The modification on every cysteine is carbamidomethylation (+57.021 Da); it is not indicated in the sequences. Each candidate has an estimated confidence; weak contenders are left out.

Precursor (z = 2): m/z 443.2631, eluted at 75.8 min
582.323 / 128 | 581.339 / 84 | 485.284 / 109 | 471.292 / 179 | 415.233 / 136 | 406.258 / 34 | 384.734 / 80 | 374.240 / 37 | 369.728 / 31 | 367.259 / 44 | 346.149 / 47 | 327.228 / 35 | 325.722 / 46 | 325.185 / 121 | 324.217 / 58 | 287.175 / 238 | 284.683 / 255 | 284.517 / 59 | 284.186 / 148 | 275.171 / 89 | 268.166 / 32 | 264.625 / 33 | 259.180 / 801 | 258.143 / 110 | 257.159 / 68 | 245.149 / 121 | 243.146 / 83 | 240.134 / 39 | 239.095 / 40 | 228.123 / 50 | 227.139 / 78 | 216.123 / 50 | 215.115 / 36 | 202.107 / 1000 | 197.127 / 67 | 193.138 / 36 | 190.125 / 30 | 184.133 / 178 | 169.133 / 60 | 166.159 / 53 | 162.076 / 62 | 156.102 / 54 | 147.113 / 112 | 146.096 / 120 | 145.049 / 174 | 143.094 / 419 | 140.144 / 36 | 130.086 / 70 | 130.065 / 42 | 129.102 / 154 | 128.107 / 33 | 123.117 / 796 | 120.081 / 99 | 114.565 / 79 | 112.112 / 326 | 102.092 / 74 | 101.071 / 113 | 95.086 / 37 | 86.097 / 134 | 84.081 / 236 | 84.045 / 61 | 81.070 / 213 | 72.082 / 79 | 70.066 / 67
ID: (+26.02)-FLQPVQK
Confidence in the match: 75%
Not ruled out: something unlisted, probability 25%
Measured neutral mass: 884.512 Da
Fragment matches: 70.066 -> Imm-P, 72.082 -> Imm-V, 84.045 -> Imm-Q-NH3, 84.081 -> Imm-K-NH3, 86.097 -> Imm-L/I, 101.071 -> Imm-Q, 120.081 -> Imm-F, 129.102 -> y(1)-H2O+, 130.086 -> y(1)-NH3+, 146.096 -> a(1)+, 147.113 -> y(1)+, 257.159 -> y(2)-H2O+, 258.143 -> y(2)-NH3+, 259.180 -> a(2)+, 275.171 -> y(2)+, 287.175 -> b(2)+, 325.185 -> internal-QPV, 374.240 -> y(3)+, 415.233 -> b(3)+, 471.292 -> y(4)+, 582.323 -> y(5)-NH3+

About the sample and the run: The specimen is from Mus musculus. Conditions of this sample: strain: C57BL/6; material: jejunum enterocytes. The digesting enzyme was trypsin. Fragmented by HCD.